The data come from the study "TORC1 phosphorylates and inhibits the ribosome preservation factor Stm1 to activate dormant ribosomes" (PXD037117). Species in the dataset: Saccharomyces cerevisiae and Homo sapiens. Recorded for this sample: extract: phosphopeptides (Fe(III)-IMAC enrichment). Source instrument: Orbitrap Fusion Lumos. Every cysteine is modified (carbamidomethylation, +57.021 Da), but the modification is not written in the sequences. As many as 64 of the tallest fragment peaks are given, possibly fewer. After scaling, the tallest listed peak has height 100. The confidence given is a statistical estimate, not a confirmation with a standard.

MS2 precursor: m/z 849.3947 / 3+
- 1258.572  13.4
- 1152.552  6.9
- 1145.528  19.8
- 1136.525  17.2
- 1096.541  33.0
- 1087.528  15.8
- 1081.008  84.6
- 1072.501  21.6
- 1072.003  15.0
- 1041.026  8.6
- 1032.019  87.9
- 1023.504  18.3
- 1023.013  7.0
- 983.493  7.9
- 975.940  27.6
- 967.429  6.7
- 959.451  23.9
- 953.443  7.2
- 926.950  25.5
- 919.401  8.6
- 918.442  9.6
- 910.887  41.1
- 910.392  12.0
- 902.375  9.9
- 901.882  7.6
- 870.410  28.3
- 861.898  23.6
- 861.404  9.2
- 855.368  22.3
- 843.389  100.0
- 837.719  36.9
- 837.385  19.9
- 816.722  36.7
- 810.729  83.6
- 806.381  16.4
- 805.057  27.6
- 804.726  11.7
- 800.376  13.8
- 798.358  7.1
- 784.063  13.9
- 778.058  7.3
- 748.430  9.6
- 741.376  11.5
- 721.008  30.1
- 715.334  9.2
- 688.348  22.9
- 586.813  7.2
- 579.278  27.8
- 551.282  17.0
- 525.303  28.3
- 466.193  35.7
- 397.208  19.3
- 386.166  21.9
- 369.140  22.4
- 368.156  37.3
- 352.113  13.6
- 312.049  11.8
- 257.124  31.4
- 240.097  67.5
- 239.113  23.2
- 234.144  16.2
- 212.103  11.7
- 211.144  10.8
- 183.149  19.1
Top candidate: QQEPLIQNRT(ph)GNQSMTDKYSK
How sure: fairly confident
Formula: C102H169N32O40PS; Mass error: -0.4 ppm; Matched intensity: 68%; Bonds covered: 11 of 20; Stretches of unproven order: P4-L5, N8-T10, G11-Q13, S14-M15, T16-D17, S20-K21
Annotated peaks:
y2 234.14
y3 397.21
y4 525.30
y6 741.38
y8 959.45
y11 1258.57
y14²⁺ 855.37
y15²⁺ 919.40
y16²⁺ 975.94
y18²⁺ 1081.01
y18³⁺ 721.01
y19²⁺ 1145.53
b2 257.12
b3 386.17
y14-H3PO4²⁺ 806.38
y15-H3PO4²⁺ 870.41
y15-H2O²⁺ 910.39
y15-NH3²⁺ 910.89
y16-H3PO4²⁺ 926.95
y16-NH3²⁺ 967.43
y17-H3PO4²⁺ 983.49
y18-H3PO4²⁺ 1032.02
y18-H2O²⁺ 1072.00
y18-NH3²⁺ 1072.50
y19-H3PO4²⁺ 1096.54
y19-H2O²⁺ 1136.53
b2-H2O 239.11
b2-NH3 240.10
b3-H2O 368.16
b3-NH3 369.14
b4-NH3 466.19
b5-NH3 579.28
parent-H2O³⁺ 843.39
internal PL-CO 183.15
internal PL 211.14